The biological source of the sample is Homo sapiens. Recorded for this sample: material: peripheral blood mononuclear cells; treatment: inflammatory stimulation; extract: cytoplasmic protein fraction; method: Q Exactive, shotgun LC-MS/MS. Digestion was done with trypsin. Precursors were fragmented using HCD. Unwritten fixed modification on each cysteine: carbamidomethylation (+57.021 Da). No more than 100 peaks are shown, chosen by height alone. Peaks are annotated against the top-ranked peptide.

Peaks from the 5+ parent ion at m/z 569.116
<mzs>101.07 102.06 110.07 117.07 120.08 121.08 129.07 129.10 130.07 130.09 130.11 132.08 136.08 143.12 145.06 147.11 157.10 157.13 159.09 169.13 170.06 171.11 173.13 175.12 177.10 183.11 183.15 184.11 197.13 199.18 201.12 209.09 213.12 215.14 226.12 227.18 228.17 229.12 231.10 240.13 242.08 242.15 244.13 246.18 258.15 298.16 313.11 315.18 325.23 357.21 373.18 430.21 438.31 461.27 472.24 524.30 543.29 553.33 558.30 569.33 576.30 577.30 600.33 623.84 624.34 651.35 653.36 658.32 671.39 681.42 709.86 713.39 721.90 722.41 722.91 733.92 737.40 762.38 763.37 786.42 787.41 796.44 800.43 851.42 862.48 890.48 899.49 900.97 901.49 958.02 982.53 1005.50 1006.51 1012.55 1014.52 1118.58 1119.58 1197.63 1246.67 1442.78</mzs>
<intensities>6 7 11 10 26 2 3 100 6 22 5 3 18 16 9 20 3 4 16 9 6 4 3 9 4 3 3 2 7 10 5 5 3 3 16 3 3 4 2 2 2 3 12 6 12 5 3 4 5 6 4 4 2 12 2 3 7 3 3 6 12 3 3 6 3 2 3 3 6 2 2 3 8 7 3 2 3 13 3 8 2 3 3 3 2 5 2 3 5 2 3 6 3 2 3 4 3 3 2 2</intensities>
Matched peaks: y1 (147.11), y2 (246.18), y5 (461.27), y6 (576.30), y7 (762.38), y8 (890.48), y9 (1005.50), y10 (1118.58), y11 (1246.67), y11²⁺ (623.84), y13 (1442.78), y13²⁺ (721.90), y14³⁺ (524.30), y16²⁺ (900.97), b2 (145.06), b3 (258.15), b7 (800.43), b15²⁺ (862.48), y1-H2O (129.10), y1-NH3 (130.09), y2-H2O (228.17), y7-NH3²⁺ (373.18), y13-NH3²⁺ (713.39), y18-H2O²⁺ (1012.55), b3-H2O (240.13), a2 (117.07), int. KPV (325.23), int. LDK (357.21), int. DKW (430.21), int. PVKI (438.31), int. KIDD (472.24), int. LDKW (543.29), int. PVKID (553.33), int. DKWK (558.30), immonium W (159.09), y1-H2O iso1 (130.11), y6 iso1 (577.30), y11²⁺ iso1 (624.34), y9 iso1 (1006.51), y10 iso1 (1119.58)
Likeliest peptide: SGLLDKWKIDDKPVKIDKWDGSAVK
Estimated probability: 0.99
Alternatives: none
Mods: none; Formula: C130H209N33O38; Cleavages seen: 15 of 24; Observed mass: 2840.544 Da